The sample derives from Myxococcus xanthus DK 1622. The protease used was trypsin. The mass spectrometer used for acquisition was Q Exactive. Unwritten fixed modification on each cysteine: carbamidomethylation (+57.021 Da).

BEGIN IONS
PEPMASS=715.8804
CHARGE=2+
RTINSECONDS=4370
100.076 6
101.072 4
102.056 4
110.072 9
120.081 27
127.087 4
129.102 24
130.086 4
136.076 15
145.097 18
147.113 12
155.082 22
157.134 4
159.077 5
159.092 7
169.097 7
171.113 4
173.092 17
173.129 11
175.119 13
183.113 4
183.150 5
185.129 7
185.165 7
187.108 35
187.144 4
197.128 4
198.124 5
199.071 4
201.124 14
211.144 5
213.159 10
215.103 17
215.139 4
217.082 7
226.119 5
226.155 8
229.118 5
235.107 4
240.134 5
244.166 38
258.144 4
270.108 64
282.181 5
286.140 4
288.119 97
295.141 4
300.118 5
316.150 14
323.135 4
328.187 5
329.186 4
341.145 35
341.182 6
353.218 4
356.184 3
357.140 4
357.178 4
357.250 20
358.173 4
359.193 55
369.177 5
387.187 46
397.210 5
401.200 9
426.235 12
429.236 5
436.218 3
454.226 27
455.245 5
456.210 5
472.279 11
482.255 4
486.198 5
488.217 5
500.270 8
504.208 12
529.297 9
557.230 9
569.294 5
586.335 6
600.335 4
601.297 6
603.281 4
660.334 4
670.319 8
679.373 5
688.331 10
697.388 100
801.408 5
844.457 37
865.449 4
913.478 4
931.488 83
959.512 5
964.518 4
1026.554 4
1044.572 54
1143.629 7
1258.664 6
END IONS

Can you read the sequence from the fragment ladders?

Neutral precursor mass: 1429.746 Da, from m/z 715.8804 at charge 2+.

The y series is read from the C-terminus and starts from water plus a proton (19.018):
y1 147.113: +128.095 = K
y2 244.166: +97.053 = P
y3 357.250: +113.084 = L/I
y4 472.279: +115.029 = D
y5 529.297: +57.018 = G
y6 600.335: +71.038 = A
y7 697.388: +97.053 = P
y8 844.457: +147.069 = F
y9 931.488: +87.031 = S
y10 1044.572: +113.084 = L/I
y12 1258.664: +214.092 = perhaps D + V (order unknown)
Step from the final y ion to the whole peptide (MH+): 172.09 = perhaps A + T (order unknown)

b series (read from the N-terminus; start 1.007, a proton):
b2 173.092: +172.085 = perhaps A + T (order unknown)
b3 288.119: +115.027 = D
b4 387.187: +99.068 = V
b5 500.270: +113.083 = L/I

These singly charged ions give only part of the sequence: [172.085 Da]DVLSFPAGDLPK. L is written for L/I.

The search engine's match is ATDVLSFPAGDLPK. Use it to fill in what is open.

Gap 172.085 -> AT (172.085)
Total: 1429.745 Da calculated, 1429.746 Da from the precursor.

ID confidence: 99%
Fragment annotation:
mz,ion
120.08,imm(F)
129.10,y1-H2O
130.09,y1-NH3
145.10,a2
147.11,y1
155.08,b2-H2O
169.10,internal PA
173.09,b2
173.13,internal LS-CO
183.11,internal LS-H2O
183.15,internal LP-CO
185.17,internal VL-CO
187.11,internal DV-CO
199.07,internal TD-H2O
201.12,internal LS
211.14,internal LP
213.16,internal VL
215.10,internal DV
217.08,internal TD
226.12,internal PAG
226.16,y2-H2O
229.12,internal DL
235.11,internal SF
244.17,y2
270.11,b3-H2O
286.14,internal GDL
288.12,b3
316.15,internal TDV
328.19,internal DVL
341.15,internal PAGD
357.18,internal AGDL
357.25,y3
359.19,a4
369.18,b4-H2O
387.19,b4
429.24,internal TDVL
454.23,internal PAGDL
455.25,y4-NH3
472.28,y4
500.27,b5
529.30,y5
569.29,b6-H2O
600.34,y6
679.37,y7-H2O
697.39,y7
844.46,y8
913.48,y9-H2O
931.49,y9
1026.55,y10-H2O
1044.57,y10
1258.66,y12